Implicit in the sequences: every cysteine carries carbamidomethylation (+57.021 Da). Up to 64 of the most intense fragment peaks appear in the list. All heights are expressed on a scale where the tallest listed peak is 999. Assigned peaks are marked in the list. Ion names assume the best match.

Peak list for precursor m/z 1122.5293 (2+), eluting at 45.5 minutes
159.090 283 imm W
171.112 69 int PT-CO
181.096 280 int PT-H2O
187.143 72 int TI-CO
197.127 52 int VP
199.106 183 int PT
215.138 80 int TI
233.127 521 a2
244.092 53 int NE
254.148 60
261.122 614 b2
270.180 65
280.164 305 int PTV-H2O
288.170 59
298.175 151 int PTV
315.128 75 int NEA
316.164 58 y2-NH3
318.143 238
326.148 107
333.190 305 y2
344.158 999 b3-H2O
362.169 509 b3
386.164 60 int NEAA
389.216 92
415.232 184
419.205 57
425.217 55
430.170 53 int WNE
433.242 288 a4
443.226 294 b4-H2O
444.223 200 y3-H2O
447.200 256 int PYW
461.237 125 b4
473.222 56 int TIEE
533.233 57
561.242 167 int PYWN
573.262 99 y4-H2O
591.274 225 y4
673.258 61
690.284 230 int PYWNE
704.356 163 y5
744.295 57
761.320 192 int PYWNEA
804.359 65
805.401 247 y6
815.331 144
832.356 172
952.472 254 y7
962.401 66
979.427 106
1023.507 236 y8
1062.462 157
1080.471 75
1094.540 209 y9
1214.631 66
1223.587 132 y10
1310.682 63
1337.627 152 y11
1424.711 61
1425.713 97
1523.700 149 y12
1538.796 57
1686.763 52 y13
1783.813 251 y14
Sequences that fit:
1) YPTVPYWNEAAFTIEEWK: 99%
Error: -6.0 ppm; Matched intensity: 80%; Bonds covered: 14 of 17; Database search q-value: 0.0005; Protein: Coproporphyrinogen-III oxidase (Fjoh_2542, A5FGU6); Taxon: Flavobacterium johnsoniae; Precursor neutral mass: 2243.044 Da

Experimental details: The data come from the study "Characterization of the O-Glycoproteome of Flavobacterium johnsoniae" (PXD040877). Sample organism: Flavobacterium johnsoniae UW101. The sample: strain: UW101; material: soluble fraction; extract: SDS-PAGE gel bands, trypsin digest. Digest: trypsin. Mass spectrometer: Orbitrap Fusion Lumos.